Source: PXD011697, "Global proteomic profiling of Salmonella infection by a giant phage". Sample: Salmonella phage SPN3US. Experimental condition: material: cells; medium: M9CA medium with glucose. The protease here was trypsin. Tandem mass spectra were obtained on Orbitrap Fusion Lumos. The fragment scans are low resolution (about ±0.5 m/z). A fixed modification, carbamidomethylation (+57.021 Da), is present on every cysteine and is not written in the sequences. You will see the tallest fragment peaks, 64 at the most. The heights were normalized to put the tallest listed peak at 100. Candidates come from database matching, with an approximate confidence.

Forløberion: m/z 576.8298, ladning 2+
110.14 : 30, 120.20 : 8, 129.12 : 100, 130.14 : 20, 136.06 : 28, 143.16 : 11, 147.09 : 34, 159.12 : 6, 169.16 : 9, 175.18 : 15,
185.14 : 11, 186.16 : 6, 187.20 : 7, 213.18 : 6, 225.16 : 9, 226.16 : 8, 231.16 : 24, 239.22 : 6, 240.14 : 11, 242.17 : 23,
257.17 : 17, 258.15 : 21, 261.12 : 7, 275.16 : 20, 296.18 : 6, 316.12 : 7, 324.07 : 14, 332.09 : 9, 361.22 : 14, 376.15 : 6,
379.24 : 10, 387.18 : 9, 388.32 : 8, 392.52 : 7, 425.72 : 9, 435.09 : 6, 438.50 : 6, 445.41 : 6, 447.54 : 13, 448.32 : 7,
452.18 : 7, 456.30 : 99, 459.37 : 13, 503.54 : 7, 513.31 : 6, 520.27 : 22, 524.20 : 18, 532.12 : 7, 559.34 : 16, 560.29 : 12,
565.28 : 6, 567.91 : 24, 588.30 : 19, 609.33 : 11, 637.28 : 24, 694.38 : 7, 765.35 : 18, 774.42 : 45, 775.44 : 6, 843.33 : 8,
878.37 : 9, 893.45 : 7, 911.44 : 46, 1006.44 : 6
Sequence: LKHWEAIQK, probability 99%
Modified residues: none
Molecular formula: C54H85N15O13
Calculated monoisotopic mass: 1151.6451 Da
Precursor error: -0.1 ppm
Intensity explained: 60%
Matched peaks:
- y1-H2O, 129.12
- y7^2+, 456.30
- y7, 911.44
- y6, 774.42
- y1, 147.09
- imm H, 110.14
- precursor-H2O^2+, 567.91
- b2, 242.17
- y8^2+, 520.27
- y2-NH3, 258.15
- y2, 275.16
- y5, 588.30
- b6, 765.35
- y2-H2O, 257.17
- b3-H2O, 361.22
- y4, 459.37
- b3, 379.24
- b2-NH3, 225.16
- b7, 878.37
- y7-H2O, 893.45
- b5, 694.38
- b4, 565.28
- b8, 1006.44
- y6 isotope, 775.44
- imm W, 159.12